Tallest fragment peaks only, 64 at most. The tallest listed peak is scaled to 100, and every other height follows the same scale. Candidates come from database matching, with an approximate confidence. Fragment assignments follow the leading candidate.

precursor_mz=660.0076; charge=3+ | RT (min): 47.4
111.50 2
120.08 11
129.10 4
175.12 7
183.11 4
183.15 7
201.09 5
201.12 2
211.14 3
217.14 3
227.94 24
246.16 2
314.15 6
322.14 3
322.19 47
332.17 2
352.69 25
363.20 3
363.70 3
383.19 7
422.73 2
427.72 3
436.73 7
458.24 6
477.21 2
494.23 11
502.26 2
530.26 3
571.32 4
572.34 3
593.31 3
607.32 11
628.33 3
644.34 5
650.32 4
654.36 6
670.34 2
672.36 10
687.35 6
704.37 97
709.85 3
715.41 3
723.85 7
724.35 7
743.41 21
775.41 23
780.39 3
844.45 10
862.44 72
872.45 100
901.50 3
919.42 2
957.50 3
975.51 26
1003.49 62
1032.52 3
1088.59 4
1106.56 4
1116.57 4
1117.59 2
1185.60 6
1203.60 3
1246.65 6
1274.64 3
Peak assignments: imm. F = 120.08; y1 = 175.12; int(IS-H2O) = 183.11; int(PL-CO) = 183.15; int(AE) = 201.09; int(IS) = 201.12; int(PL) = 211.14; int(MIS-H2O) = 314.15; y2 = 322.19; int(MIS) = 332.17; y6 2+ = 352.69; b7-H2O 2+ = 363.20; int(PLGD) = 383.19; b8-H2O 2+ = 427.72; b8 2+ = 436.73; b4 = 458.24; y4-NH3 = 477.21; y4 = 494.23; int(PLGDF) = 530.26; b5 = 571.32; b11-H2O 2+ = 593.31; y5 = 607.32; b6-H2O = 654.36; b6 = 672.36; y6-NH3 = 687.35; y6 = 704.37; a7 = 715.41; b7 = 743.41; y7 = 775.41; a8 = 844.45; y8 = 862.44; b8 = 872.45; b9 = 1003.49; y10 = 1106.56; b10 = 1116.57; b11-H2O = 1185.60; b11 = 1203.60; a12 = 1246.65; b12 = 1274.64
Putative IDs:
1. SRVDLTAEMISAPLGDFR | very strong
Chemical formula: C85H140N24O28S; Precursor mass error: +1.0 ppm; Explained intensity: 83%; Backbone bonds with an ion: 13 of 17; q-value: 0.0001; Precursor neutral mass: 1977.001 Da; Order taken from the database: S1-D4, G15-D16

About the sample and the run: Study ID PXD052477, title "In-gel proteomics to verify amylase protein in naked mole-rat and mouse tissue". Species listed for the study: Mus musculus and Heterocephalus glaber. Sample details: extract: in-gel tryptic digest. Digestion protease: trypsin. Spectra were recorded on Orbitrap Exploris 480 using HCD fragmentation.